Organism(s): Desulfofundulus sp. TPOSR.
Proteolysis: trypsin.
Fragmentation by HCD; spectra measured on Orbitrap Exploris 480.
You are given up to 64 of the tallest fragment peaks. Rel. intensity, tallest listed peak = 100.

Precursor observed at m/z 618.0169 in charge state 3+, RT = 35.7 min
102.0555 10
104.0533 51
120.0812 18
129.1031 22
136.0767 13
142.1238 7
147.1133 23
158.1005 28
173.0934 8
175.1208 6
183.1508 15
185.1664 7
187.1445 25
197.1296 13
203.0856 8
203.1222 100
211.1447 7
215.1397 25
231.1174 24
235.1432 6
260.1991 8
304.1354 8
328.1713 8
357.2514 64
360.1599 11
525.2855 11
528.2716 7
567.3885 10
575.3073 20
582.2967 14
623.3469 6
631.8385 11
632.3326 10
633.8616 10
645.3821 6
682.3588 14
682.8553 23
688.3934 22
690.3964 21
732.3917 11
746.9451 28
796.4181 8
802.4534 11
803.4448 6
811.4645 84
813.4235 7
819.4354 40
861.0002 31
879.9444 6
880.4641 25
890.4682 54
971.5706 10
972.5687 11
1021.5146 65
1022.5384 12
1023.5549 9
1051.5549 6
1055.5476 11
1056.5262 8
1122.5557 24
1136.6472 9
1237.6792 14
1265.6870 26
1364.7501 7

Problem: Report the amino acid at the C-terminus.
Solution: Residue: lysine (K).

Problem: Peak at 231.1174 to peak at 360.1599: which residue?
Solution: Difference 129.0425, in line with glutamate (E) (residue mass 129.0426).

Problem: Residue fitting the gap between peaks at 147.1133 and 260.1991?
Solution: Gap: 113.0858 | Match: leucine or isoleucine (L/I) | Residue mass: 113.0841

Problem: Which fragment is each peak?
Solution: 203.1222 -> a2+; 811.4645 -> y14++; 357.2514 -> y3+; 104.0533 -> immonium M; 861.0002 -> y15++; 746.9451 -> y13++; 231.1174 -> b2+; 147.1133 -> y1+; 682.8553 -> b12-H2O++; 129.1031 -> y1-H2O+; 690.3964 -> y12++; 183.1508 -> internal-LP-CO; 802.4534 -> y14-H2O++; 360.1599 -> b3+; 567.3885 -> y5+; 633.8616 -> y11++; 102.0555 -> immonium E; 260.1991 -> y2+; 211.1447 -> internal-LP

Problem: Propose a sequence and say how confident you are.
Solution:
  MVELLDRGEELPIPIK: confident, 99%
Probable co-eluting peptide: ITMAMLADIEK [z=2] - 215.1397 -> b2+; 575.3073 -> y5+; 688.3934 -> y6+; 819.4354 -> y7+; 890.4682 -> y8+; 1021.5146 -> y9+; 1122.5557 -> y10+